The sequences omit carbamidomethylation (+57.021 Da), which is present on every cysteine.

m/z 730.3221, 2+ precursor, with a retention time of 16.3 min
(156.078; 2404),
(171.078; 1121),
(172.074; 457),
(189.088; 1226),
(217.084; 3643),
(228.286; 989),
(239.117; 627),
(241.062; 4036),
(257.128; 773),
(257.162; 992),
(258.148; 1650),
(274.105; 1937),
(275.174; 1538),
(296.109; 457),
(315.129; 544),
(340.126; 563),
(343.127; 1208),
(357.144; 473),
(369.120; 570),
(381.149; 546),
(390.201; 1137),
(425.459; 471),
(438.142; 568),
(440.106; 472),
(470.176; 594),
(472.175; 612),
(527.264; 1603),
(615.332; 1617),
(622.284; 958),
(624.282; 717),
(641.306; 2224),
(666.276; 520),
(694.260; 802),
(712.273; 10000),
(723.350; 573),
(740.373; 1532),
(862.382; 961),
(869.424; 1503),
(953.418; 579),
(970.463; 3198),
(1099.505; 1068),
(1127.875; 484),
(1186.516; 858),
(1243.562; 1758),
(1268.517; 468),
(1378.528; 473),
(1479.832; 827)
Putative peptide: TDGSETEVNHDQK
ID confidence: 99%
Elemental formula: C57H90N18O27 | Calculated mass: 1458.6223 Da | Precursor error: +5.0 ppm | Explained intensity: 47% | Cleavages seen: 10 of 12 | Neutral mass: 1458.630 Da
Fragment ions: y2 +QK (275.17); y3 +D (390.20); y4 +H (527.26); y5 +N (641.31); y6 +V (740.37); y7 +E (869.42); y8 +T (970.46); y9 +E (1099.51); y11 +GS (1243.56); y11^2+ (622.28); b2 +TD (217.08); b3 +G (274.11); y2-H2O (257.16); y2-NH3 (258.15); y5-NH3 (624.28); y6-NH3 (723.35); b4-H2O (343.13); b5-H2O (472.18); a2 (189.09)

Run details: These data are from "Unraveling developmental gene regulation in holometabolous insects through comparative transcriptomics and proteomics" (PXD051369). Sampled organism(s): Bombyx mori. Conditions of this sample: material: whole animal; time: egg, freshly laid (white); stage: egg. The digesting enzyme was trypsin. MS2 spectra: HCD, acquired on Orbitrap Exploris 480.